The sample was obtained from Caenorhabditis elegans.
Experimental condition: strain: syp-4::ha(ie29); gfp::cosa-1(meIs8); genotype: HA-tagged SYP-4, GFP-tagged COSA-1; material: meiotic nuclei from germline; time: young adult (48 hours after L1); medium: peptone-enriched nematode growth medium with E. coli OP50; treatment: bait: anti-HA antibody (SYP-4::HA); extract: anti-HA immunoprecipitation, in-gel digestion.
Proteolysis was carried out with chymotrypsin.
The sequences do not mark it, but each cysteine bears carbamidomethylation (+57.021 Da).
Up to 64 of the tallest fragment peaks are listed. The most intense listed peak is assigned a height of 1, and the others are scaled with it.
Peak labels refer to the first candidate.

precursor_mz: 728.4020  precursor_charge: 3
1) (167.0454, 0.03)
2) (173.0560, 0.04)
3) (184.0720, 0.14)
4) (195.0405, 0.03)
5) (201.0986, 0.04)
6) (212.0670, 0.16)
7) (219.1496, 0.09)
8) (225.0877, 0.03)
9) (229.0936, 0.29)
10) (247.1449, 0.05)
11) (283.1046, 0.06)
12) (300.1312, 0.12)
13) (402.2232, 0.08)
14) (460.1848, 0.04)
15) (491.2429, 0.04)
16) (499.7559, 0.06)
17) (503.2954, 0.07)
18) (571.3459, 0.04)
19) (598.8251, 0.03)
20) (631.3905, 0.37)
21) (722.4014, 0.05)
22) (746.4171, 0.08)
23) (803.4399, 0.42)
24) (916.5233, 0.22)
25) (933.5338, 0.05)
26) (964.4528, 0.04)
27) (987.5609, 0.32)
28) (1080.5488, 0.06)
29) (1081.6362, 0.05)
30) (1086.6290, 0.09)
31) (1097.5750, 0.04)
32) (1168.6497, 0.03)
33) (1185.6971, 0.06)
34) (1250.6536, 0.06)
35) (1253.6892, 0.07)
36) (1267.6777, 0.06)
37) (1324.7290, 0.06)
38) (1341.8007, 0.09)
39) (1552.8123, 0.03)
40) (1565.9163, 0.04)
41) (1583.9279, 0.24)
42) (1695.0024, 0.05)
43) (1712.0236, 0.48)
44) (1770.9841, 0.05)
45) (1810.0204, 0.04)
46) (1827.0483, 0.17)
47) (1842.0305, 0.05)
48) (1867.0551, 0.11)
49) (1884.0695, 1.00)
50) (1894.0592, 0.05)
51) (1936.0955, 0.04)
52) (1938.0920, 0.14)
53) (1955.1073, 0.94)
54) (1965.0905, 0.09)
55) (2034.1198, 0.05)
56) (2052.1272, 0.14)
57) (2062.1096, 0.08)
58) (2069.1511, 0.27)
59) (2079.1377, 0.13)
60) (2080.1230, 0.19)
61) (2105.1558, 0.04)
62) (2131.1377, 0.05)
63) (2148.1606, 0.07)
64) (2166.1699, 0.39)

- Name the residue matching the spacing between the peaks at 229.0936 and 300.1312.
  Gap of 71.0376 observed, consistent with residue mass 71.0371 for alanine (A).

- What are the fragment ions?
  503.30 y5 | 631.39 y6 | 746.42 y7 | 803.44 y8 | 402.22 y8(2+) | 916.52 y9 | 987.56 y10 | 1086.63 y11 | 1185.70 y12 | 1341.80 y13 | 1583.93 y15 | 1712.02 y16 | 1827.05 y17 | 1884.07 y18 | 1955.11 y19 | 2069.15 y20 | 229.09 b2 | 300.13 b3 | 499.76 b9(2+) | 1097.58 b10 | 598.83 b11(2+) | 1267.68 b12 | 1552.81 b15 | 1565.92 y15-18 | 1695.00 y16-17 | 1810.02 y17-17 | 1867.06 y18-17 | 933.53 y18-18(2+) | 1938.09 y19-17 | 212.07 b2-17 | 283.10 b3-17 | 491.24 b9-17(2+) | 1080.55 b10-17 | 1250.65 b12-17 | 201.10 a2 | 722.40 precursor-18(3+) | 173.06 GD internal

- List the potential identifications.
  - NNAGDKEIRVVAIGDKSRAGL (confident, 99%)

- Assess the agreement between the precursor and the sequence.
  Using the theoretical m/z of 728.4012, one obtains an error of +1.1 ppm.

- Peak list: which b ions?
  b2, b3, b9, b10, b11, b12 and b15.

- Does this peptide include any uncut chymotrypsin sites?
  Zero missed sites.